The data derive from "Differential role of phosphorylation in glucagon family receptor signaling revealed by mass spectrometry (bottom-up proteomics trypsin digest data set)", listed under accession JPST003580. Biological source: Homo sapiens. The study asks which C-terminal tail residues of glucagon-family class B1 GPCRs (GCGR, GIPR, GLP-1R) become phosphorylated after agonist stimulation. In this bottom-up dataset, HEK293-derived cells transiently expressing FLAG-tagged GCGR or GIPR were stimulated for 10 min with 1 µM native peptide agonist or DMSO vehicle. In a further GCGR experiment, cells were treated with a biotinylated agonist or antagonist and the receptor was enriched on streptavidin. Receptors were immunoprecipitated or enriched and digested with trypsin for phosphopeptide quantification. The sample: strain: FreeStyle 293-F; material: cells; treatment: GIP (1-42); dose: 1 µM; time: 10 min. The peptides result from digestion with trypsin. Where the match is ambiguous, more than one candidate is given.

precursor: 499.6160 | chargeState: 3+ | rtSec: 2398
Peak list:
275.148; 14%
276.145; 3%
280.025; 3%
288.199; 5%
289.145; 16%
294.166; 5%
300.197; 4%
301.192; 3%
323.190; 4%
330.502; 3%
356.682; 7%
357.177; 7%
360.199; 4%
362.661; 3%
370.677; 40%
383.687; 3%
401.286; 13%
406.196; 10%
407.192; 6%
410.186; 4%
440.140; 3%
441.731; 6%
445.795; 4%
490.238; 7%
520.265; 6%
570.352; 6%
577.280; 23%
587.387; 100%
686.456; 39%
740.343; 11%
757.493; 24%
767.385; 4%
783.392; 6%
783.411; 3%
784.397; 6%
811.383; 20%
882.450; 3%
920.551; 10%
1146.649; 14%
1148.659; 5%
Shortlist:
1. [+57.0215]-RHPEYAVSVLLR, 65%
2. anything else, 35%
Precursor neutral mass: 1495.826 Da
Matched peaks: y2 (288.199), b4++ (289.145), a2 (323.190), b5++ (370.677), y3 (401.286), b6++ (406.196), b8-H2O++ (490.238), b4 (577.280), y5 (587.387), y6 (686.456), b5 (740.343), y7 (757.493), a6 (783.392), b6 (811.383), y8 (920.551), y10 (1146.649)